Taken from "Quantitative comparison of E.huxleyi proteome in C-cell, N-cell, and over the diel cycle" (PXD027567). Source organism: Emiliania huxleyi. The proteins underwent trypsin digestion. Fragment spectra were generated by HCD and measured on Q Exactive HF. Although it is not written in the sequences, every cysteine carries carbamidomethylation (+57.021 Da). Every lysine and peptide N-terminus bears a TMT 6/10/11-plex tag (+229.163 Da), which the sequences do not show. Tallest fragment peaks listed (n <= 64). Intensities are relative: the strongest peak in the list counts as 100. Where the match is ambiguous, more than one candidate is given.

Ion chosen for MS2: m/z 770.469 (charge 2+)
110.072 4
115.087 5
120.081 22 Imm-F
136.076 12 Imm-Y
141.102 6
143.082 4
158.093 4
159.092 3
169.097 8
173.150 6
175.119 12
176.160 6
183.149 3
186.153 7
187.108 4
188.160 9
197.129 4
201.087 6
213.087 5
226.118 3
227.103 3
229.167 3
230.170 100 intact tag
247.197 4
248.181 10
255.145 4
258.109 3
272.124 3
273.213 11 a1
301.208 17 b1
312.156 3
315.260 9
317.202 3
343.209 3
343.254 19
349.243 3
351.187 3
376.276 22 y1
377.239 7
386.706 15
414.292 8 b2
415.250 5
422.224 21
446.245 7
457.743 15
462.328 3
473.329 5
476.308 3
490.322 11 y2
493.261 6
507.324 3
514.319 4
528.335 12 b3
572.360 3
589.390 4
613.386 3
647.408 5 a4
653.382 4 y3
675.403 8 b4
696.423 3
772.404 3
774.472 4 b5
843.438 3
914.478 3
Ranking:
#1 ALNFVLYNK 99%
Explained intensity: 45%; Bonds covered: 8 of 8; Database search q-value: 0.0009; Taxon: Emiliania huxleyi; Precursor neutral mass: 1538.923 Da